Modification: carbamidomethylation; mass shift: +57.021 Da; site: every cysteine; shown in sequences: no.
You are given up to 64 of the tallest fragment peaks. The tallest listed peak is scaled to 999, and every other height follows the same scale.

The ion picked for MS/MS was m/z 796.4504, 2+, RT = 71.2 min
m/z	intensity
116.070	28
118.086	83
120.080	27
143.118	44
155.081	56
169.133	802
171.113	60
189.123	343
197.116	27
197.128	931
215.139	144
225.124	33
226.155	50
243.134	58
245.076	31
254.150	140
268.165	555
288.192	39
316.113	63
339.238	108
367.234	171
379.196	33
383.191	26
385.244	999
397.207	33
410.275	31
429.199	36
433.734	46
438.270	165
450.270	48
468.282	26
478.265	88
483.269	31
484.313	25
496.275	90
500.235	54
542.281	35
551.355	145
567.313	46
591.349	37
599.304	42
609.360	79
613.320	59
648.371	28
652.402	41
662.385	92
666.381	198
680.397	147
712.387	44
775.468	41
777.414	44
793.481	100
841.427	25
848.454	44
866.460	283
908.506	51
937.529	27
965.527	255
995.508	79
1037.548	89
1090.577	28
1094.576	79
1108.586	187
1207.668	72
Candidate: ELPGVIALDEAVPVAV
ID confidence: low, 50%
Alternatives: ELPGVLALDEAVPVAV (low, 50%)
These differ only by I and L, which have the same mass.
Ions assigned for the first candidate:
ion	m/z
y1	118.086
internal PG	155.081
internal VP-28	169.133
y2-18	171.113
y2	189.123
internal VP	197.128
a2	215.139
b2-18	225.124
b2	243.134
internal DE	245.076
internal PGV	254.150
internal LPG	268.165
y3	288.192
internal DEA	316.113
y4-18	367.234
b4-18	379.196
y4	385.244
b4	397.207
internal ALDE	429.199
internal PGVIA	438.270
a5	468.282
b5-18	478.265
y5	484.313
b5	496.275
internal PGVIAL	551.355
b6-18	591.349
b6	609.360
a7	652.402
b7-18	662.385
y7-18	666.381
b7	680.397
b8-18	775.468
b8	793.481
b9	908.506
y10-18	965.527
b10	1037.548
b11-18	1090.577
b11	1108.586

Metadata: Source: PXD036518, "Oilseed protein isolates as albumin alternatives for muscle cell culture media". Conditions of this sample: organism: Glycine max; material: soybean protein isolate; extract: alkaline extraction, acid precipitation, soluble at pH 7.2, ultrafiltration 3 kDa. Peptides were generated by digestion with trypsin. Spectra were acquired by HCD fragmentation; the instrument was Orbitrap Exploris 480.